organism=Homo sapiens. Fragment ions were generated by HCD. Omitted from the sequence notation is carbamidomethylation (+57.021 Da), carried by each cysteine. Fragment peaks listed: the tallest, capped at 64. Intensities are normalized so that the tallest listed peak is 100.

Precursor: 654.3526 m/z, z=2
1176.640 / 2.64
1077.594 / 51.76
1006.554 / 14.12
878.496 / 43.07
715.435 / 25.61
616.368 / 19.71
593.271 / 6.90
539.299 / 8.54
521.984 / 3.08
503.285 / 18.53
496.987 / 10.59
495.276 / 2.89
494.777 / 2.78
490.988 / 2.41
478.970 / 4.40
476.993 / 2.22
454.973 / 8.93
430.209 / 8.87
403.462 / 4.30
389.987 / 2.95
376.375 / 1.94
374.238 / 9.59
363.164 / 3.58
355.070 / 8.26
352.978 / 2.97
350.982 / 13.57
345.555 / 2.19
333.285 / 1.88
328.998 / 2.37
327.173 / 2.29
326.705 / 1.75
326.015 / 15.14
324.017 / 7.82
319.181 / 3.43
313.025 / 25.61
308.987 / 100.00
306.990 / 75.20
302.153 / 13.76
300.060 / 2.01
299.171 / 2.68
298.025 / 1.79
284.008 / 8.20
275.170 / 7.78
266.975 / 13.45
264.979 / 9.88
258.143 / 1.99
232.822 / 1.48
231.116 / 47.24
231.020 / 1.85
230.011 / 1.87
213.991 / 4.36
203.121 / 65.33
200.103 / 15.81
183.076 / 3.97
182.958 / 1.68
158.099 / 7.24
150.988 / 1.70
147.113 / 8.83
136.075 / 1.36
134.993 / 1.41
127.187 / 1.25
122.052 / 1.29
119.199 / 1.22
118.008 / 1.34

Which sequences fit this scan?
- MVAQYVLEVQK [0.99]

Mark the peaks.
136.075 [imm. Y] | 147.113 [y1] | 200.103 [int. AQ] | 203.121 [a2] | 231.116 [b2] | 258.143 [y2-NH3] | 275.170 [y2] | 299.171 [int. VAQ] | 302.153 [b3] | 363.164 [int. AQY] | 374.238 [y3] | 430.209 [b4] | 494.777 [y8-H2O++] | 495.276 [y8-H2O++ 13C] | 503.285 [y4] | 539.299 [y9++] | 593.271 [b5] | 616.368 [y5] | 715.435 [y6] | 878.496 [y7] | 1006.554 [y8] | 1077.594 [y9]

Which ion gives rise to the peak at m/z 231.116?
The peak at m/z 231.116 is assigned to b2, which represents the first 2 residues (MV), charge 1+.

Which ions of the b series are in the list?
b2, b3, b4 and b5.

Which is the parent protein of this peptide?
Unhealthy ribosome biogenesis protein 2 homolog (URB2, Q14146), residues 1449 to 1459.

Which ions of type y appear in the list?
y1, y2, y3, y4, y5, y6, y7, y8 and y9.